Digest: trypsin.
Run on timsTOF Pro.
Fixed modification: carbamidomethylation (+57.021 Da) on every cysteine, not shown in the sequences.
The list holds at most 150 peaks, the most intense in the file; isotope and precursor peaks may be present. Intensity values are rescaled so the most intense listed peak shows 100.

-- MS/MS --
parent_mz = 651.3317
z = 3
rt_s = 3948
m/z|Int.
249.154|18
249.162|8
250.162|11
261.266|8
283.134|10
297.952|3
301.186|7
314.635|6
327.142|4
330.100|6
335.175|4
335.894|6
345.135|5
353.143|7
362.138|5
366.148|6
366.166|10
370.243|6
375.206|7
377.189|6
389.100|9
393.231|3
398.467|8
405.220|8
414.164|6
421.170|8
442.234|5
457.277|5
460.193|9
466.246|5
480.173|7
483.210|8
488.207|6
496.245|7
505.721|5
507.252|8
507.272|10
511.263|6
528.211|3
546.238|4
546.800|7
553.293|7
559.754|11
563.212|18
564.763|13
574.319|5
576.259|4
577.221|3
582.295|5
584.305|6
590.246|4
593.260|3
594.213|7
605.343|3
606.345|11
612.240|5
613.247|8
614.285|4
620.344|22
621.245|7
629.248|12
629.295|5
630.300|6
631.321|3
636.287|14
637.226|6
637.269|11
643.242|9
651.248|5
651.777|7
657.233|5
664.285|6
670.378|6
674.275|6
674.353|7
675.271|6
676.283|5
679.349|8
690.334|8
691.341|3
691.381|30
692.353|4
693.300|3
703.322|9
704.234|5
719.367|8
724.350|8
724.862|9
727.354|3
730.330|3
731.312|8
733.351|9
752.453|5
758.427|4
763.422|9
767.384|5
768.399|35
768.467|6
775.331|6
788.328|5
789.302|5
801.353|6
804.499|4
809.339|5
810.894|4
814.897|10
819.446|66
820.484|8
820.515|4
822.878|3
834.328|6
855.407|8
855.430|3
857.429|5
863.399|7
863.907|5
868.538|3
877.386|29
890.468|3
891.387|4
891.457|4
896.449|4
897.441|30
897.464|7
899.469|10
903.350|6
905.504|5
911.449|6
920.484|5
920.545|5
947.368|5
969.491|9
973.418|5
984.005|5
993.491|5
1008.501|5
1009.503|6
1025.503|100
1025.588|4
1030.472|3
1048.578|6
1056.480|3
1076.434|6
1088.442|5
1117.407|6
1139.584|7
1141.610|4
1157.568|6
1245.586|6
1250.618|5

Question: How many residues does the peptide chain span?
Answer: It has 19 residues.

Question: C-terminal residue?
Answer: The residue is arginine (R).

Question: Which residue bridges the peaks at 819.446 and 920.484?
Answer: Gap of 101.038 observed, consistent with residue mass 101.048 for threonine (T).

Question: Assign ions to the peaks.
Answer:
mz,ion
507.272,y4
620.344,y5 +L
691.381,y6 +A
819.446,y8 +GA
920.484,y9 +T
733.351,y15^2
814.897,y16^2 +Y
863.399,y17^2 +P
574.319,b5
674.353,y6-NH3
724.350,y15-H2O^2
911.449,y18-NH3^2
863.907,y17^2 isotope

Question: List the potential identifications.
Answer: ILPYSEGGTNTGAALNFAR (prob. 99%)

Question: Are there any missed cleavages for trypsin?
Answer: It has none.

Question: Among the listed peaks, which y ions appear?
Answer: y4, y5, y6, y8, y9, y15, y16 and y17.

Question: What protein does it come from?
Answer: VWFA domain-containing protein (A0A8C9XHF1, Sander lucioperca), residues 485 to 503.